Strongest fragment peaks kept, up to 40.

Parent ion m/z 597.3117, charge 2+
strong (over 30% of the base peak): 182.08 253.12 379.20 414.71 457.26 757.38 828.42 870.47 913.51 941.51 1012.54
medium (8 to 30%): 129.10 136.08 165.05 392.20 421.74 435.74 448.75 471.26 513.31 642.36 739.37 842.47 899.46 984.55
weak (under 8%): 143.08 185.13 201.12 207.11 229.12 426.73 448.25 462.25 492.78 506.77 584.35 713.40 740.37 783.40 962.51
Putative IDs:
  KRLDEDLAAY: firm
Mods: none
Molecular formula: C52H84N14O18
Theoretical neutral mass: 1192.6088 Da
Bond coverage: 6 of 9
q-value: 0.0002
Protein: 2',3'-cyclic-nucleotide 3'-phosphodiesterase (CNP, P09543)
Residues: 101-110
Taxon: Homo sapiens
Precursor neutral mass: 1192.609 Da
Stretches of unproven order: K1-D4
Labelled peaks:
ion	m/z
b8	941.51
y1	182.08
b6	757.38
y2	253.12
a8	913.51
b7	870.47
b9	1012.54
b6^2	379.20
imm Y	136.08
a9	984.55
b8^2	471.26
b7^2	435.74
b4	513.31
b6-18	739.37
b5	642.36
a7	842.47
int. AA	143.08
b8-18^2	462.25
b9^2	506.77
int. LD-28	201.12
b7-18^2	426.73
int. LD	229.12
int. LA	185.13

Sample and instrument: Sample organism: Homo sapiens. Digestion enzyme: chymotrypsin. Tandem mass spectra were obtained on Orbitrap Eclipse by means of HCD fragmentation.